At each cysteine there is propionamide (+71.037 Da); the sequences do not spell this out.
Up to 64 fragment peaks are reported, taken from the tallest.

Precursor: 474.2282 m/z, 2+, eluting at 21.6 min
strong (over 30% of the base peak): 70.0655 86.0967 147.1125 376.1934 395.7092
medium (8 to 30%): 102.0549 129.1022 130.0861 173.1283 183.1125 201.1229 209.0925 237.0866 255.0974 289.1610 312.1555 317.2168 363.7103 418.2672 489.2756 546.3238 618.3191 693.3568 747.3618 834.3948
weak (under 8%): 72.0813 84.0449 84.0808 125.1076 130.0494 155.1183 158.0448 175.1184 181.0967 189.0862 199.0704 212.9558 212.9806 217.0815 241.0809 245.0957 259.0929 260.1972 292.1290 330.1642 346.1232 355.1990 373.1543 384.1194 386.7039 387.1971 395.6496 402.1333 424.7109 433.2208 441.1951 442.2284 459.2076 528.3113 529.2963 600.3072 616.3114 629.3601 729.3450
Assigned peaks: y1 +K at 147.1125, y2 +I at 260.1972, y3 +G at 317.2168, y4 +T at 418.2672, y5 +Q at 546.3238, y6 +M(ox) at 693.3568, y7++ +P at 395.7092, b1 +(fo)-E at 158.0448, b2 +P at 255.0974, b3 +M(ox) at 402.1333, y1-H2O at 129.1022, y1-NH3 at 130.0861, y4-NH3++ at 201.1229, y5-H2O at 528.3113, y5-NH3 at 529.2963, y6-CH4SO at 629.3601, y7-CH4SO++ at 363.7103, y7-H2O++ at 386.7039, y7-NH3++ at 387.1971, b2-H2O at 237.0866, b3-H2O at 384.1194, a1 at 130.0494, precursor-CH4SO++ at 442.2284, internal PM(ox) at 245.0957, internal PM(ox)Q at 373.1543, Imm-P at 70.0655, Imm-E-H2O at 84.0449, Imm-K-NH3 at 84.0808, Imm-L/I at 86.0967, Imm-E at 102.0549
First choice: (fo)-EPM(ox)QTGIK, 85%
Molecular formula: C39H66N10O15S | Calculated mass: 946.4430 Da | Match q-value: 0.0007 | From protein: ATP synthase F(1) complex subunit alpha, mitochondrial (ATP5F1A, P19483) | Location: 187-194 | Species: Bos taurus | Measured neutral mass: 946.442 Da | Order not shown by the fragments: none

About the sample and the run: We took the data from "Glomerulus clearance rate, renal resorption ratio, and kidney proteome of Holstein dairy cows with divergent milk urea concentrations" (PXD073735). organism=Bos taurus. Sample details: strain: German Holstein; material: kidney cortex and medulla; medium: total mixed ration, 15% crude protein. Proteins were proteolysed with trypsin. Source instrument: Q Exactive HF.